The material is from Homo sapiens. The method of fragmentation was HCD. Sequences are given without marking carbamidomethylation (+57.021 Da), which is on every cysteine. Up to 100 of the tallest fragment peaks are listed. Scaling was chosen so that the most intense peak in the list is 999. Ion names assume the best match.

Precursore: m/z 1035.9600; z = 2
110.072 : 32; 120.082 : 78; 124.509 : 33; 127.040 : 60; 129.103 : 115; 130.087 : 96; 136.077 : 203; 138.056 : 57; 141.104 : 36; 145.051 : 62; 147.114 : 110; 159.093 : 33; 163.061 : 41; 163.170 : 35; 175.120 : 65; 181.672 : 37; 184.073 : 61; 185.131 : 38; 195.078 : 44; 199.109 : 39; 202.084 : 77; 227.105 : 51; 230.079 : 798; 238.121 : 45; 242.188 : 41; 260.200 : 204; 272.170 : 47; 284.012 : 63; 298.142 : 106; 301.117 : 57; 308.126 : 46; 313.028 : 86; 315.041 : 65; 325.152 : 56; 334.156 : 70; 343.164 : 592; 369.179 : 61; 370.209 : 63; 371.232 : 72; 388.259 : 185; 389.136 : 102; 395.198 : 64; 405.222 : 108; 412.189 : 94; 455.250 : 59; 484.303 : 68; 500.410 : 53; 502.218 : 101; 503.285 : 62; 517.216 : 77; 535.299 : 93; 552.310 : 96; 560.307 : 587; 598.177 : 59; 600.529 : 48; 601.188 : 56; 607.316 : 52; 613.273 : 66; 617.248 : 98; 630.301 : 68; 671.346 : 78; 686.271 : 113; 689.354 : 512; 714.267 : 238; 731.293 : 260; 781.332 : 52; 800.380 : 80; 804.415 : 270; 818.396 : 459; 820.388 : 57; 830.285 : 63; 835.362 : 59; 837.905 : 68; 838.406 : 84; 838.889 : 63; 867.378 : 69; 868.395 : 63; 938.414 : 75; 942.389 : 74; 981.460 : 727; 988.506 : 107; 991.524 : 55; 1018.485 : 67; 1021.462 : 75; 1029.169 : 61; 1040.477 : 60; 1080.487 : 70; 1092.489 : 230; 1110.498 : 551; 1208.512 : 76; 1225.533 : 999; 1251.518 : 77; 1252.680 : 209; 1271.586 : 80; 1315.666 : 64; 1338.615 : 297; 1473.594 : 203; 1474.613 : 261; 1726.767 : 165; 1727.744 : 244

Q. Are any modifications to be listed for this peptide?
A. None.

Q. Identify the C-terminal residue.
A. Lysine, written K.

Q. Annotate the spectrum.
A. 147.114 [y(1)+] | 260.200 [y(2)+] | 388.259 [y(3)+] | 503.285 [y(4)+] | 560.307 [y(5)+] | 689.354 [y(6)+] | 818.396 [y(7)+] | 981.460 [y(8)+] | 1110.498 [y(9)+] | 1225.533 [y(10)+] | 613.273 [y(10)++] | 1338.615 [y(11)+] | 129.103 [y(1)-H2O+] | 130.087 [y(1)-NH3+] | 242.188 [y(2)-H2O+] | 371.232 [y(3)-NH3+] | 671.346 [y(6)-H2O+] | 800.380 [y(7)-H2O+] | 1092.489 [y(9)-H2O+] | 1208.512 [y(10)-NH3+] | 185.131 [int(AI)] | 301.117 [int(GDQ)] | 136.077 [immonium Y]

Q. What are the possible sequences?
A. DLCAICLDEYEEGDQLK (confident, 99%)

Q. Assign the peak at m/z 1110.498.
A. The peak at m/z 1110.498 is y(9)+: the last 9 residues (EYEEGDQLK), charge 1+.